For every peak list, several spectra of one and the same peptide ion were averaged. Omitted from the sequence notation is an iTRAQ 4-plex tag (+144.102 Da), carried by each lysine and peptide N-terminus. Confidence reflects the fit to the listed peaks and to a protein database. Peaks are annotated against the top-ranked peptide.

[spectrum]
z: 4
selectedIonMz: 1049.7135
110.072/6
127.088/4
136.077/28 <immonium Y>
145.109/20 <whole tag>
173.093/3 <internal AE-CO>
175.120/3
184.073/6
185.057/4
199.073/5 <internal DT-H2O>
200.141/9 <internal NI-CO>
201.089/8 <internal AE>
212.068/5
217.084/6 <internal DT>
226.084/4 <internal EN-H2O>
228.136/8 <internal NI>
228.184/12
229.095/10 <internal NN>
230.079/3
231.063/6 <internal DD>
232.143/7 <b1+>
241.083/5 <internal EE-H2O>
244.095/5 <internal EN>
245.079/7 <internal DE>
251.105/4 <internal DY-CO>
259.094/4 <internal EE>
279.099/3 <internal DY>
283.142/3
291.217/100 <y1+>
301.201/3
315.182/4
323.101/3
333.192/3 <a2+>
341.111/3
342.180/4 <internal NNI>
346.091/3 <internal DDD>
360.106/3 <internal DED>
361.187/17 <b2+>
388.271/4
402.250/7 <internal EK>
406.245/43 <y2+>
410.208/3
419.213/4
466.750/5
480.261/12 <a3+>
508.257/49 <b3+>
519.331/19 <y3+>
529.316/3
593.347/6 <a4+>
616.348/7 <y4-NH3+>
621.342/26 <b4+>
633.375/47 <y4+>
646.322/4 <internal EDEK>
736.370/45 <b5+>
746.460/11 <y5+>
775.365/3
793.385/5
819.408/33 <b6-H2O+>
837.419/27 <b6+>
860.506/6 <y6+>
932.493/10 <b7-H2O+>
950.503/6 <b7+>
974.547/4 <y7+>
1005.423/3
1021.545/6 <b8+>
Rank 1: SEFIDTIAEEGDEDEKEEDDDYDDENNINIDK
How sure: 90%
Modifications: only the fixed ones; Backbone bonds with an ion: 15 of 31; Residues the ladder does not order: E9-E25

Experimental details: Biological source: Plasmodium falciparum. The method of fragmentation was HCD.